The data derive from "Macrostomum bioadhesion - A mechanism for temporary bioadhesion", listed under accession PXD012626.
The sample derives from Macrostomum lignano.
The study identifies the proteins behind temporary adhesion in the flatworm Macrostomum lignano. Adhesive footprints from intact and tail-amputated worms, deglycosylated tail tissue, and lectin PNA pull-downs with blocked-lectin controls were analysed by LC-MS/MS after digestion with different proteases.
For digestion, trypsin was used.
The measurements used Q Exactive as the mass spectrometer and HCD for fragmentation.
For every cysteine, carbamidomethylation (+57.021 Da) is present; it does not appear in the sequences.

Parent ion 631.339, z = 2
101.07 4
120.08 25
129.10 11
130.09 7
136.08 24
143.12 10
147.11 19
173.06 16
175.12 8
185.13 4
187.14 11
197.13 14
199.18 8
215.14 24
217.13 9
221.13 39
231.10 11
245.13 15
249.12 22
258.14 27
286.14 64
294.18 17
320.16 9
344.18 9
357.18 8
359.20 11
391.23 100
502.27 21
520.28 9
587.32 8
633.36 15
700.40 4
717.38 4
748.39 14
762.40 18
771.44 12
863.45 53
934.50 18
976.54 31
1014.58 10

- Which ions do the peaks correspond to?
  [(120.08, "immonium F"), (129.10, "y1-H2O"), (130.09, "y1-NH3"), (147.11, "y1"), (173.06, "b2"), (187.14, "internal LT-CO"), (197.13, "internal LT-H2O"), (215.14, "internal LT"), (217.13, "internal PF-CO"), (231.10, "internal TE"), (245.13, "internal PF"), (258.14, "a3"), (286.14, "b3"), (294.18, "y2"), (344.18, "internal LTE"), (391.23, "y3"), (502.27, "y4-H2O"), (520.28, "y4"), (633.36, "y5"), (762.40, "y6"), (863.45, "y7"), (976.54, "y8")]

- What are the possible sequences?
  1. DGLLTEIEPFK, firm, 99%

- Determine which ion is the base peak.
  m/z: 391.23 | Ion: y3 | Description: the last 3 residues (PFK), charge 1+

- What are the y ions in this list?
  y1, y2, y3, y4, y5, y6, y7 and y8.